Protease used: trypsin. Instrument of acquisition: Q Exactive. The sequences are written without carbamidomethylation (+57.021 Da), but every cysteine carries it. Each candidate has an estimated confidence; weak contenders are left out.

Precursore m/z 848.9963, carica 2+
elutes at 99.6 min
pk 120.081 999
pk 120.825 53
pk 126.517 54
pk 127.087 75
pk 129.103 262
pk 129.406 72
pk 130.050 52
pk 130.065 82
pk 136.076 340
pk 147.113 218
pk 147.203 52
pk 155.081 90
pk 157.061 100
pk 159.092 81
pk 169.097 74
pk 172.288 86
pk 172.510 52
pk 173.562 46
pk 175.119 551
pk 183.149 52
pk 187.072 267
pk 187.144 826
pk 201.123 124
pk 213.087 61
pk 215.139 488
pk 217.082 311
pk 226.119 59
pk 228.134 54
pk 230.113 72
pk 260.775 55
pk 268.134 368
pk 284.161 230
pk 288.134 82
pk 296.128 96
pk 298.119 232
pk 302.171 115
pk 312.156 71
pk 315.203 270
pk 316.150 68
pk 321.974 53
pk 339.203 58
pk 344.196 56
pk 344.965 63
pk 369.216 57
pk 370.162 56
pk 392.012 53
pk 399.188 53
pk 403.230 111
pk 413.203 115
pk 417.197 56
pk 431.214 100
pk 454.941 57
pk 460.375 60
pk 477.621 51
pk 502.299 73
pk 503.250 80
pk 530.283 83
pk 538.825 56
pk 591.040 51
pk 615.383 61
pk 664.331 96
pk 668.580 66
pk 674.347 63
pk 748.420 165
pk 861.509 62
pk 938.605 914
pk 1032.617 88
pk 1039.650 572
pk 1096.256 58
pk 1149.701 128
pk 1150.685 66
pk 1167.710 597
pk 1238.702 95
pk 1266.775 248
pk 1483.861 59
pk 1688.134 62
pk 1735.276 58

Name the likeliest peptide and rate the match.
  TLSEVQTPILLVLDR | 0.99

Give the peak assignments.
mz,ion
175.119,y1
403.230,y3
502.299,y4
615.383,y5
938.605,y8
1039.650,y9
1167.710,y10
1266.775,y11
215.139,b2
302.171,b3
431.214,b4
530.283,b5
1149.701,y10-H2O
1150.685,y10-NH3
284.161,b3-H2O
413.203,b4-H2O
187.144,a2
201.123,int(LS)
217.082,int(SE)
228.134,int(VQ)
230.113,int(QT)
316.150,int(SEV)

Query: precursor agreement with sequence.
The calculated m/z is 848.9958, so the error is +0.6 ppm.

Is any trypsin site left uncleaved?
No missed cleavages.

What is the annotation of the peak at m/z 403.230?
It is y3 at m/z 403.230: the last 3 residues (LDR), charge 1+.